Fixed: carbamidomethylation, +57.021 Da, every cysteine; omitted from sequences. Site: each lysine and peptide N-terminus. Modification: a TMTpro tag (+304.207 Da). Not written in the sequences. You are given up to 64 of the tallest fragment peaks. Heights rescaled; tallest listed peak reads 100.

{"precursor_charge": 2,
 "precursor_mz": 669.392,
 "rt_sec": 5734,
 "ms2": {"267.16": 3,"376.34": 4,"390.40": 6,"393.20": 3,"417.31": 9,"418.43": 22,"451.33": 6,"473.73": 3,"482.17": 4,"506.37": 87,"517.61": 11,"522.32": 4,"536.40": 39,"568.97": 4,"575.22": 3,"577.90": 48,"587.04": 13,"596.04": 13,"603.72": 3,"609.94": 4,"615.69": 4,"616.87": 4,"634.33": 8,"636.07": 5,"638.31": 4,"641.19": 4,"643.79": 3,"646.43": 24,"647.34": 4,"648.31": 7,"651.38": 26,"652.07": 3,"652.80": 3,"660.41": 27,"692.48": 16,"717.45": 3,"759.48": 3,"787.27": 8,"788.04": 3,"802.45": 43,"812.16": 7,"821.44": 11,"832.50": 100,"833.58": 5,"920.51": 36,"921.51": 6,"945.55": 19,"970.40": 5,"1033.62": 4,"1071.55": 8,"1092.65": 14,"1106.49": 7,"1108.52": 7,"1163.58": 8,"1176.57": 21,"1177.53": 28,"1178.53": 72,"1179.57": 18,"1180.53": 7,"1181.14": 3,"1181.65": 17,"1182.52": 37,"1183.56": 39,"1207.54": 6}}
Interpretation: LVEADLFAR (0.99)
PTMs: only the fixed ones
Molecular formula: C55[13C]7H101N13[15N]2O17
Theoretical neutral mass: 1336.7675 Da
Intensity explained: 40%
Bonds covered: 8 of 8
Protein match: E3 ubiquitin-protein ligase RNF14 (Rnf14, Q9JI90)
Protein positions: 283-291
Residues whose order the peaks leave open: none
Ions assigned: y3 393.20 | y4 506.37 | y6 692.48 | y7 821.44 | y8 920.51 | b1 418.43 | b3 646.43 | b4 717.45 | b5 832.50 | b6 945.55 | b7 1092.65 | b8 1163.58 | a1 390.40 | parent-H2O++ 660.41 | b3 13C 647.34 | b5 13C 833.58 | y8 13C 921.51

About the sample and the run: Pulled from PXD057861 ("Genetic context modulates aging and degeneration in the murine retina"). The biological source of the sample is Mus musculus. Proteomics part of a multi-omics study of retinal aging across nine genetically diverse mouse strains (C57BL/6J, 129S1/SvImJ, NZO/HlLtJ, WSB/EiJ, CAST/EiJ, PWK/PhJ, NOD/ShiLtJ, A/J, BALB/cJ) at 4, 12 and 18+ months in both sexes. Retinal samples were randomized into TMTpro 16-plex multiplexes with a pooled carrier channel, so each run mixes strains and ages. Proteins were cut into peptides with trypsin. Tandem mass spectra were obtained on Orbitrap Eclipse by means of CID fragmentation. Fragment tolerance: 0.5 m/z.